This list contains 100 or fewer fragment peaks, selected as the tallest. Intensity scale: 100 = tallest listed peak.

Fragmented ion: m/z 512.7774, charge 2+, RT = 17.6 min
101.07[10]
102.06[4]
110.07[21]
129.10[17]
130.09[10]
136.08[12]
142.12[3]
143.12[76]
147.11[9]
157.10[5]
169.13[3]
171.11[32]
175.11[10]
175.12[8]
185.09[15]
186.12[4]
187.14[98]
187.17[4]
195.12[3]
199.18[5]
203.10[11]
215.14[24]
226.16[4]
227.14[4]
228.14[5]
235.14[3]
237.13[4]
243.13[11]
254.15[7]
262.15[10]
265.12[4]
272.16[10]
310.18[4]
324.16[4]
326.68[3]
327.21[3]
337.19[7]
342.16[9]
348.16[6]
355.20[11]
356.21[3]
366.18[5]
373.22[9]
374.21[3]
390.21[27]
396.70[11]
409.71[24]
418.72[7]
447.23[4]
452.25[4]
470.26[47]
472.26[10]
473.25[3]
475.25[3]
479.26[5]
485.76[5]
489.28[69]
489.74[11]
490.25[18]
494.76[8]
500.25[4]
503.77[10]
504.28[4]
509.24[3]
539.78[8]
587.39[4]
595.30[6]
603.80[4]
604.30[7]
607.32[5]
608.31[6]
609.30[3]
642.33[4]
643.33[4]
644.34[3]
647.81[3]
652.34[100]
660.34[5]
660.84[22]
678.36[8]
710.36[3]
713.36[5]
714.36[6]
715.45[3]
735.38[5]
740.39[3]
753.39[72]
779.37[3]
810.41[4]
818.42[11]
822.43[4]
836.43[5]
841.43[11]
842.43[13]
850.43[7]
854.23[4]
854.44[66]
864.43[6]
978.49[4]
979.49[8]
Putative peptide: GITTYVQSR
Probability correct: 99%
Other contenders: nothing close
Formula: C44H73N13O15
Calculated mass: 1023.5349 Da
Error: +5.2 ppm
Intensity explained: 58%
Cleavages seen: 7 of 8
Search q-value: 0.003
Protein: Membrane protein insertase YidC (yidC, A0A6N7IUL2)
Residues: 141-149
Neutral mass: 1023.540 Da
Residues whose order the peaks leave open: G1-I2
Peak annotations: 101.07 is immonium Q | 136.08 is immonium Y | 143.12 is a2 | 171.11 is b2 | 175.11 is int TT-CO | 175.12 is y1 | 185.09 is int TT-H2O | 187.14 is int IT-CO | 203.10 is int TT | 215.14 is int IT | 228.14 is int VQ | 254.15 is b3-H2O | 262.15 is y2 | 265.12 is int TY | 272.16 is b3 | 326.68 is y5^2 | 355.20 is b4-H2O | 390.21 is y3 | 418.72 is y7-H2O^2 | 489.28 is y4 | 503.77 is precursor-H2O^2 | 652.34 is y5 | 735.38 is y6-H2O | 753.39 is y6 | 836.43 is y7-H2O | 850.43 is b8 | 854.44 is y7

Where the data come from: Species: Desulfofundulus sp. TPOSR. Experimental condition: strain: TPOSR (DSM 110707); genome: GCF_011393055.1; material: cells; treatment: lactate (20 mM) as electron donor; time: mid-exponential phase. Enzyme: trypsin. Instrument: Orbitrap Exploris 480; fragmentation: HCD.